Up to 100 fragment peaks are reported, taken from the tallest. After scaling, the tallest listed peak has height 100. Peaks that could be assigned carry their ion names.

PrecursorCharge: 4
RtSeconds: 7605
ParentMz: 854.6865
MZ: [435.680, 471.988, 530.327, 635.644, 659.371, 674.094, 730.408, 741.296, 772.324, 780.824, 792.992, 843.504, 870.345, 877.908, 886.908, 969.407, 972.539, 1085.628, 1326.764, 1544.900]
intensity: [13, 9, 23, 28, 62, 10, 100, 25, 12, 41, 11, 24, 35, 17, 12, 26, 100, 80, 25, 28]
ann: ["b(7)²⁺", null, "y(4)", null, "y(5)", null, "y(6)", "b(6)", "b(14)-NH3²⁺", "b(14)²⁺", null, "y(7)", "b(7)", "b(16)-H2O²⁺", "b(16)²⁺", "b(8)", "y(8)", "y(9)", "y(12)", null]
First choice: SHMQEQEVGDGTNFVLVFAGALLELAEELLR - strong, 90%
Matched intensity: 87%
Backbone bonds with an ion: 12 of 30
Source protein: T-complex protein 1 subunit theta (CCT8, P50990)
Position in protein: 90-120
Precursor neutral mass: 3414.717 Da
Residues the ladder does not order: S1-Q6, G9-F14, V15-L16, V17-A19, G20-L22, E28-R31

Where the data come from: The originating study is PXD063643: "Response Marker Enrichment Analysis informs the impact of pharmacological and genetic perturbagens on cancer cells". Sample species: Homo sapiens. The sample: strain: MV4-11; material: acute myeloid leukaemia cell line cells; health: acute myeloid leukaemia; extract: phosphopeptide enrichment (TiO2). The digesting enzyme was trypsin. The data come from Q Exactive.